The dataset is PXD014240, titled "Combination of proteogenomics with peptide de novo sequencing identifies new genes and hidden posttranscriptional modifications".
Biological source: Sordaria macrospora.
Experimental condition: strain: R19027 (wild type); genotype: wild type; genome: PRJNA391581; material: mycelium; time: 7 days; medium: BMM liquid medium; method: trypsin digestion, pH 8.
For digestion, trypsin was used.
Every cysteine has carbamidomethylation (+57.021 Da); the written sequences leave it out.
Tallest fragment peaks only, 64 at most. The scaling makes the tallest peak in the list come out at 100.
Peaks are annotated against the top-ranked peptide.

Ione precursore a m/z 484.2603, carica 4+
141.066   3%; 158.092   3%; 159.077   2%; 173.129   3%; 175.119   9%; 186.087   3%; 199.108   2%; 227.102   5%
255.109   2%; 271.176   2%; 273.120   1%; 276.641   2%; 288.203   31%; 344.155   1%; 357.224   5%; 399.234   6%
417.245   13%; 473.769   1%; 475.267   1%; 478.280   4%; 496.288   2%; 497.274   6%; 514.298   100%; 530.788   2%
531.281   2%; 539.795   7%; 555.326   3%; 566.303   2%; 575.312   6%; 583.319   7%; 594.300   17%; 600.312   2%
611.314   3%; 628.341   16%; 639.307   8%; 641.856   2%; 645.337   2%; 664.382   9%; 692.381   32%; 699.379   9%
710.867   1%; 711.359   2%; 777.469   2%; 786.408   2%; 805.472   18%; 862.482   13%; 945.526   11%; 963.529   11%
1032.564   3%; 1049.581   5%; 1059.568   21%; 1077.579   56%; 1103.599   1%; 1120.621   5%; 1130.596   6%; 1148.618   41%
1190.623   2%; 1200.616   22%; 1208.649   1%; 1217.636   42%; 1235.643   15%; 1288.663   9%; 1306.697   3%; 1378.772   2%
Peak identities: 514.30 is y(4); 1077.58 is b(10); 1217.64 is b(12)-H2O; 1148.62 is b(11); 692.38 is b(6); 288.20 is y(2); 1059.57 is b(10)-H2O; 805.47 is b(7); 628.34 is y(5); 1235.64 is b(12); 417.25 is y(3); 862.48 is b(8); 945.53 is b(9)-H2O; 963.53 is b(9); 699.38 is y(6); 1288.66 is b(13)-H2O; 175.12 is y(1); 399.23 is y(3)-H2O; 1130.60 is b(11)-H2O; 497.27 is y(4)-NH3; 1120.62 is a(11); 1049.58 is a(10); 357.22 is b(3); 227.10 is int(PE); 173.13 is a(2); 158.09 is y(1)-NH3; 611.31 is y(5)-NH3; 186.09 is int(NA); 1306.70 is b(13); 555.33 is b(5); 141.07 is int(GT-H2O); 199.11 is int(PT); 496.29 is y(4)-H2O; 645.34 is b(13)-NH3++; 271.18 is y(2)-NH3; 255.11 is int(GTN-H2O); 159.08 is int(GT); 786.41 is y(7); 566.30 is b(11)-NH3++; 777.47 is a(7); 344.16 is int(GTNA); 273.12 is int(GTN); 710.87 is b(14)++
Peptide call: TVRPTHLGTNASANPEIR [very high]
Formula: C81H136N28O27
Calculated mass: 1933.0130 Da
Precursor mass error: -0.5 ppm
Explained intensity: 84%
Cleavages seen: 14 of 17
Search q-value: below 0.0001
Measured neutral mass: 1933.012 Da
Order taken from the database: T1-R3, P4-T5